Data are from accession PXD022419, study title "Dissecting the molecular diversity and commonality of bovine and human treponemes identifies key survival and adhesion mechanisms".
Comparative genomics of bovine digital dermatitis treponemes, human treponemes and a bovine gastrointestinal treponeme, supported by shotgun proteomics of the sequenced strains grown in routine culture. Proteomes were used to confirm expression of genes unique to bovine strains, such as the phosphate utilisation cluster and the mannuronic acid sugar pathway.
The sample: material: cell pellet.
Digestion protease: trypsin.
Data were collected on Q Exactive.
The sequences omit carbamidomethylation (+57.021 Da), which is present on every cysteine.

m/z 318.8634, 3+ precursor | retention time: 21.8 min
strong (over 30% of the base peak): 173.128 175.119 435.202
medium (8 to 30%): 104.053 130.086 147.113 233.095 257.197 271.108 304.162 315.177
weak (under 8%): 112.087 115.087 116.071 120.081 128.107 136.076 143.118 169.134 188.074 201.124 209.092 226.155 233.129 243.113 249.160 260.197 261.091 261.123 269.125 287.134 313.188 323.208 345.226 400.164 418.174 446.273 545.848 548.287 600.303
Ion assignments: [(175.119, "y1"), (446.273, "y4"), (226.155, "b2"), (313.188, "b3"), (345.226, "y3"), (112.087, "R-NH3 immonium")]
Best hit: KPSPVTGIR
How sure: secure, 98%
Modifications: none
Chemical formula: C42H75N13O12
Theoretical neutral mass: 953.5658 Da
Explained intensity: 16%
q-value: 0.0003
Protein match: Cyclohex-1-ene-1-carbonyl-CoA dehydrogenase (FUT82_13575, A0A0B7GZ80)
Residues: 396-404
Measured neutral mass: 953.568 Da